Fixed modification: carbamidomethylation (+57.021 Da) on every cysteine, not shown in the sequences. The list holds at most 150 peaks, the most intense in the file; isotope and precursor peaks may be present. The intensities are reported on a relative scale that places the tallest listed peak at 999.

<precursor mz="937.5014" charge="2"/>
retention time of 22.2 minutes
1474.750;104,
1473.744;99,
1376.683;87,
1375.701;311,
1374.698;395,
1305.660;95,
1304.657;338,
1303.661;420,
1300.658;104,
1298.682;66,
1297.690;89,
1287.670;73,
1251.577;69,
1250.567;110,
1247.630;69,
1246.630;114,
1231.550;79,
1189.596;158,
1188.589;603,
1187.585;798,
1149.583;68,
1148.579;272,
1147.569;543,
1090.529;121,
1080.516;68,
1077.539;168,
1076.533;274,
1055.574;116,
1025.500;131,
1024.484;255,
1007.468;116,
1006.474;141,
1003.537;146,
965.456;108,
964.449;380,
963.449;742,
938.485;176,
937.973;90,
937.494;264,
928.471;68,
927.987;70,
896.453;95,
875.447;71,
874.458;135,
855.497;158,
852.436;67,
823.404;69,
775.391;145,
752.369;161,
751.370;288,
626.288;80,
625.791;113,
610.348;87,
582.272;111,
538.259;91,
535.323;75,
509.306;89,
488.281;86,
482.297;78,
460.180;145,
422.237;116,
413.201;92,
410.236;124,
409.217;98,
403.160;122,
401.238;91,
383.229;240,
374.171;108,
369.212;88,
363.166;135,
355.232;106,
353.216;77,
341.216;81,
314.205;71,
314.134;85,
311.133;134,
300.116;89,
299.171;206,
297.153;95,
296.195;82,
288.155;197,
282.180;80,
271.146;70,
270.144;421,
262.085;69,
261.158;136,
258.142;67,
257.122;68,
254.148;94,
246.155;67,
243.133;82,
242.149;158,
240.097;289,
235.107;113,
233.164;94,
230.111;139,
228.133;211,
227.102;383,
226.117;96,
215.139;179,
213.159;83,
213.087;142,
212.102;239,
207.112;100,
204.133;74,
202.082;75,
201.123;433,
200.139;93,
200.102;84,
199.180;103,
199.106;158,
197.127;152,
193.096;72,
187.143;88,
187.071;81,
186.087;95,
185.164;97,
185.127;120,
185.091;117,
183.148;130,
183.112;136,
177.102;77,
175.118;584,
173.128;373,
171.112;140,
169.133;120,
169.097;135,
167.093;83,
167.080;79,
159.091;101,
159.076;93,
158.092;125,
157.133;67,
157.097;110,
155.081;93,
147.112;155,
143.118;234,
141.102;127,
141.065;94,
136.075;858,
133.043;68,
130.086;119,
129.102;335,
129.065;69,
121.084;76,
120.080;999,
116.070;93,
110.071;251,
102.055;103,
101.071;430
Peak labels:
175.118 y1 +R
409.217 y3 +AY
538.259 y4 +E
751.370 y6 +NV
963.449 y8 +PD
1076.533 y9 +L
1147.569 y10 +A
1246.630 y11 +V
1303.661 y12 +G
1374.698 y13 +A
201.123 b2 +SL
288.155 b3 +S
401.238 b4 +I
158.092 y1-NH3
183.112 b2-H2O
270.144 b3-H2O
383.229 b4-H2O
482.297 b5-H2O
610.348 b7-H2O
173.128 a2
937.494 p^2
228.133 VAG internal
282.180 ALP internal
296.195 LSI-H2O internal
299.171 AGVA internal
314.205 LSI internal
341.216 IVAG internal
102.055 imm. E
136.075 imm. Y
271.146 b3-H2O iso1
752.369 y6 iso1
964.449 y8 iso1
965.456 y8 iso2
1077.539 y9 iso1
1148.579 y10 iso1
1149.583 y10 iso2
1247.630 y11 iso1
1304.657 y12 iso1
1305.660 y12 iso2
1375.701 y13 iso1
Likeliest peptide: SLSIVAGVALPDNVEAYR, very strong
Modifications: none
Chemical formula: C83H136N22O27
Precursor mass error: -3.3 ppm
Cleavages seen: 13 of 17

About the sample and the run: The digest was prepared with trypsin. Instrument: Q Exactive HF (fragmentation by HCD).